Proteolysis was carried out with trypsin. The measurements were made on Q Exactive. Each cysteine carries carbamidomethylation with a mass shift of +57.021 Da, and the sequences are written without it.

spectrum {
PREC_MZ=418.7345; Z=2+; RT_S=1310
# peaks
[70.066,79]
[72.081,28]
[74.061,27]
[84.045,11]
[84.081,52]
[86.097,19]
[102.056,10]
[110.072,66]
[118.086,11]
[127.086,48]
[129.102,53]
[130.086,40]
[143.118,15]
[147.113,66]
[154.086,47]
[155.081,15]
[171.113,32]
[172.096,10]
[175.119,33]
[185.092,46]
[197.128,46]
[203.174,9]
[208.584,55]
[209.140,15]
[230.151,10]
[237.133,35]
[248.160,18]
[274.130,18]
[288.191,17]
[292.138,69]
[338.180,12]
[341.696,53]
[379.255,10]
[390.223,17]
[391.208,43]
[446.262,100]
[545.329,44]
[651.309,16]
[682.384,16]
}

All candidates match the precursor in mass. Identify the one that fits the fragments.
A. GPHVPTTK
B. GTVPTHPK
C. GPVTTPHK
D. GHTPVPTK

Final answer: A, GPHVPTTK. Matched b and y ions per candidate: 10 for A, 2 for B, 5 for C and 3 for D.

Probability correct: 99%
Assigned peaks:
70.066	P immonium
72.081	V immonium
74.061	T immonium
84.081	K-NH3 immonium
110.072	H immonium
127.086	a2
129.102	y1-H2O
130.086	y1-NH3
147.113	y1
155.081	b2
197.128	internal VP
209.140	internal HV-CO
230.151	y2-H2O
237.133	internal HV
248.160	y2
274.130	b3-H2O
292.138	b3
341.696	y6^2
390.223	y7^2
391.208	b4
446.262	y4
545.329	y5
682.384	y6